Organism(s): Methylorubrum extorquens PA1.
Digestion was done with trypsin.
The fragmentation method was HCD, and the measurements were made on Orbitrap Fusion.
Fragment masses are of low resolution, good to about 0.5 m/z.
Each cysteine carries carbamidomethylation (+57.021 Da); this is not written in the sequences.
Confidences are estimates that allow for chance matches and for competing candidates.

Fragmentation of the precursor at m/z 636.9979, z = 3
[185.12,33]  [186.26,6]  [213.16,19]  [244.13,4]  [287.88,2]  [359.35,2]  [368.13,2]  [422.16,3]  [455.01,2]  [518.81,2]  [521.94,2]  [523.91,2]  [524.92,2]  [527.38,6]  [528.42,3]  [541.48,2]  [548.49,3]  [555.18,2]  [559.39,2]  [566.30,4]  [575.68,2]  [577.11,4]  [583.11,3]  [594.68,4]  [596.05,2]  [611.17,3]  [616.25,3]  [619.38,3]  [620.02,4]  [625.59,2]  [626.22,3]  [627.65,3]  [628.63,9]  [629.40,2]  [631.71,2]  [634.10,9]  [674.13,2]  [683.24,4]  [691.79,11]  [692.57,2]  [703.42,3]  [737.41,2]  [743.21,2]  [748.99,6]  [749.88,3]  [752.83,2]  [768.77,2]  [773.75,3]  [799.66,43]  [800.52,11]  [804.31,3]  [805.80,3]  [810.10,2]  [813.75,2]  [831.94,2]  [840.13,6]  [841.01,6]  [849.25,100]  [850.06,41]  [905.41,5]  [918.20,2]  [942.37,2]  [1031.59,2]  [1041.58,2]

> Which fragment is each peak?
527.38 -> y5; 577.11 -> y10^2+; 634.10 -> y11^2+; 748.99 -> y13^2+; 799.66 -> y14^2+; 849.25 -> y15^2+; 213.16 -> b2; 185.12 -> a2; 691.79 -> b12^2+ or y12^2+

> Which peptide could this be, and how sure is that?
VIVTDDNPRNEEPAAIR, 0.99

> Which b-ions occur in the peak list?
b2.

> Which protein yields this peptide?
UDP-N-acetylmuramoyl-L-alanyl-D-glutamate--2,6-diaminopimelate ligase (murE, A0AAX3WGY6), residues 412 to 428.